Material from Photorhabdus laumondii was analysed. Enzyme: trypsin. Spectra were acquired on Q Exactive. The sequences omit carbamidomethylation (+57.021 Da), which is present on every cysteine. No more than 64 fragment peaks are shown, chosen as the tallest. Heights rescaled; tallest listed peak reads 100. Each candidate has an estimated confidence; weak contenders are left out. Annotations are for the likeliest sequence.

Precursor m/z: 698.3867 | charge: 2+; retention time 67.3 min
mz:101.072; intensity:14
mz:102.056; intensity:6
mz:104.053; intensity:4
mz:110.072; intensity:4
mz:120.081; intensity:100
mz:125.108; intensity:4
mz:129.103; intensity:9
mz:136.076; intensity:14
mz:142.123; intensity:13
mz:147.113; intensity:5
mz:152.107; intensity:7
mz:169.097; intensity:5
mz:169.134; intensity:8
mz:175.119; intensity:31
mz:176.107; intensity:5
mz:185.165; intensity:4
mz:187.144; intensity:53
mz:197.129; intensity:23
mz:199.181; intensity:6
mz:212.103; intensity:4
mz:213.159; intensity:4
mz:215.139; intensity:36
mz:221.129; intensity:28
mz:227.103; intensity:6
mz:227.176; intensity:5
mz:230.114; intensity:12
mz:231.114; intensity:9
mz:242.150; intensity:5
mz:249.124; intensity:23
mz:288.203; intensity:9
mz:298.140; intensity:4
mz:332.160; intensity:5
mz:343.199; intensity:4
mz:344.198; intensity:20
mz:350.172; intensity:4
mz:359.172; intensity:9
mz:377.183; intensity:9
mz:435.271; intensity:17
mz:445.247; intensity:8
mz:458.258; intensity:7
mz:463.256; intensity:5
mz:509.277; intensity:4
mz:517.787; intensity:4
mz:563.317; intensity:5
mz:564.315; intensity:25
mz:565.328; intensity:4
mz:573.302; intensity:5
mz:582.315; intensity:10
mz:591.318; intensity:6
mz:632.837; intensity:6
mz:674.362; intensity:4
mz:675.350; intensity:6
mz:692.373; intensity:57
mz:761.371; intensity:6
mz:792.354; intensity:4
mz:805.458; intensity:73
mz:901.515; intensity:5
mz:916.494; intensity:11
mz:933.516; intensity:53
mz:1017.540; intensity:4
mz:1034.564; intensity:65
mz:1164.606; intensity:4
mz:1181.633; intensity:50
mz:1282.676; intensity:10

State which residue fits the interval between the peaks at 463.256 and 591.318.
Gap of 128.062 observed, consistent with residue mass 128.059 for glutamine (Q).

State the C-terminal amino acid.
R, that is, arginine.

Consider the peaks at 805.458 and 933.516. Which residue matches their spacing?
The observed gap, 128.058, agrees with the residue mass of glutamine (Q), 128.059.

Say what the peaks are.
175.119 y1 +R
288.203 y2 +I
435.271 y3 +F
564.315 y4 +E
692.373 y5 +Q
805.458 y6 +L
933.516 y7 +Q
1034.564 y8 +T
517.787 y8^2+
1181.633 y9 +F
1282.676 y10 +T
215.139 b2 +LT
463.256 b4 +FT
591.318 b5 +Q
674.362 y5-H2O
675.350 y5-NH3
916.494 y7-NH3
458.258 y7-H2O^2+
1017.540 y8-NH3
509.277 y8-NH3^2+
1164.606 y9-NH3
582.315 y9-H2O^2+
632.837 y10-H2O^2+
197.129 b2-H2O
344.198 b3-H2O
445.247 b4-H2O
573.302 b5-H2O
187.144 a2
563.317 a5
212.103 internal TQ-H2O
221.129 internal TF-CO
230.114 internal TQ
231.114 internal TF-H2O
242.150 internal QL
249.124 internal TF
332.160 internal TFT-H2O
343.199 internal TQL
350.172 internal TFT
359.172 internal FTQ-H2O
377.183 internal FTQ
101.072 immonium Q
102.056 immonium E
120.081 immonium F
565.328 y4 isotope

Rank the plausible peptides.
LTFTQLQEFIR
P(correct): 99%
Close rivals: none

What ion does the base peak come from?
The signal at m/z 120.081 is annotated immonium F: the immonium ion of phenylalanine.

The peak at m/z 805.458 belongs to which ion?
At m/z 805.458: y6, corresponding to the last 6 residues (LQEFIR), charge 1+.

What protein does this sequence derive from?
Ribonuclease G (GPY51_21845, A0A6L9JPX8), residues 237 to 247.

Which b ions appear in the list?
b2, b4 and b5.